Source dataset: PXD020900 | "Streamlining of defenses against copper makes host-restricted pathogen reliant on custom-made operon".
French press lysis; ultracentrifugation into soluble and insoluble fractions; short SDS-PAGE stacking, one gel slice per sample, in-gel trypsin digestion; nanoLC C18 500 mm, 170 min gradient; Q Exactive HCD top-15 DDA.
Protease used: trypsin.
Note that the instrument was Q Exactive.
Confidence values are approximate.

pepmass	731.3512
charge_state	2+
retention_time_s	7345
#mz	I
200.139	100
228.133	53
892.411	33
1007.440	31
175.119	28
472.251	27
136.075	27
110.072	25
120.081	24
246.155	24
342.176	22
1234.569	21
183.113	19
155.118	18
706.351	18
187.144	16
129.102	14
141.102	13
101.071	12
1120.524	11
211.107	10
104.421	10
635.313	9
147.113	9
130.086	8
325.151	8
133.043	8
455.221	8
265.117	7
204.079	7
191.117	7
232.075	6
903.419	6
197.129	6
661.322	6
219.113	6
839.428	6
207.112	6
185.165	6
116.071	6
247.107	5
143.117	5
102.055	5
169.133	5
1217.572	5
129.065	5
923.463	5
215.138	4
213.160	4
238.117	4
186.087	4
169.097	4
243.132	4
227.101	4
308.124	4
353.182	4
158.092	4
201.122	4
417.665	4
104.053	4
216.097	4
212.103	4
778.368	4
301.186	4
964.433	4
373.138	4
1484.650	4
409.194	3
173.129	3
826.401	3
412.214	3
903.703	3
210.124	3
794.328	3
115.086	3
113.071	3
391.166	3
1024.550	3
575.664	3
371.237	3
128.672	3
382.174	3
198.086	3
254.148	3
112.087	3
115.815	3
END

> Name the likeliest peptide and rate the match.
NINLDGEAYPEAR, very high, 99%

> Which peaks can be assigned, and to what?
y1 175.119 | y2 246.155 | y4 472.251 | y5 635.313 | y6 706.351 | y8 892.411 | y9 1007.440 | y10 1120.524 | y11 1234.569 | b2 228.133 | b3 342.176 | y1-NH3 158.092 | y4-NH3 455.221 | y7-H2O^2 409.194 | b2-H2O 210.124 | b2-NH3 211.107 | b3-NH3 325.151 | a2 200.139 | PE internal 227.101 | DGEA internal 373.138 | imm E 102.055 | imm R-NH3 112.087 | imm Y 136.075

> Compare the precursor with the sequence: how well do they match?
A theoretical m/z of 731.3521 puts the error at -1.2 ppm.

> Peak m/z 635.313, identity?
The peak at m/z 635.313 is the ion y5, which here means the last 5 residues (YPEAR), charge 1+.

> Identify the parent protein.
Glyoxalase-like domain protein (L490_0933, A0ABR4RG90), residues 151 to 163.